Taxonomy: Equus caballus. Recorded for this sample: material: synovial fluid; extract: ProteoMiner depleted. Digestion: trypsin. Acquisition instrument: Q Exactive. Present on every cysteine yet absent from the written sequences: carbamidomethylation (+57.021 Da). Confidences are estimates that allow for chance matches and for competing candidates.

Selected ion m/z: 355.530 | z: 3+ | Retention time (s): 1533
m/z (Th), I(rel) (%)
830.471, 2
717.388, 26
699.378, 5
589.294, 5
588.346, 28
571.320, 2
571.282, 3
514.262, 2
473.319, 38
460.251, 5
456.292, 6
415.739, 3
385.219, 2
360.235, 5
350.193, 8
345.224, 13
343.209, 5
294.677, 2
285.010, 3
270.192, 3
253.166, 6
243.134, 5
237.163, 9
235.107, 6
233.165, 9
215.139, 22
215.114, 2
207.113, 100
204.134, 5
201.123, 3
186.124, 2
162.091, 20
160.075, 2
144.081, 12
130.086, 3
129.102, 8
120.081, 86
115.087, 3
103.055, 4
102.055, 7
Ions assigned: 102.055 -> imm(E); 120.081 -> imm(F); 129.102 -> y_1-H2O; 130.086 -> y_1-NH3; 186.124 -> y_2-H2O; 204.134 -> y_2; 207.113 -> a_2; 215.139 -> internal-LE-CO; 235.107 -> b_2; 237.163 -> y_4²⁺; 243.134 -> internal-LE; 270.192 -> internal-LR; 294.677 -> y_5²⁺; 343.209 -> y_3-NH3; 350.193 -> y_6-H2O²⁺; 360.235 -> y_3; 385.219 -> internal-DLR; 415.739 -> y_7²⁺; 456.292 -> y_4-NH3; 473.319 -> y_4; 514.262 -> internal-EDLR; 571.320 -> y_5-NH3; 588.346 -> y_5; 699.378 -> y_6-H2O; 717.388 -> y_6; 830.471 -> y_7
Plausible peptides: {"SFLEDLRGK": "firm, 99%"}
Mods: none; Molecular formula: C47H77N13O15; Calculated mass: 1063.5662 Da; Cleavages seen: 6 of 8; Precursor neutral mass: 1063.568 Da; Specificity: one end was not made by the enzyme; Order not shown by the fragments: S1-F2, G8-K9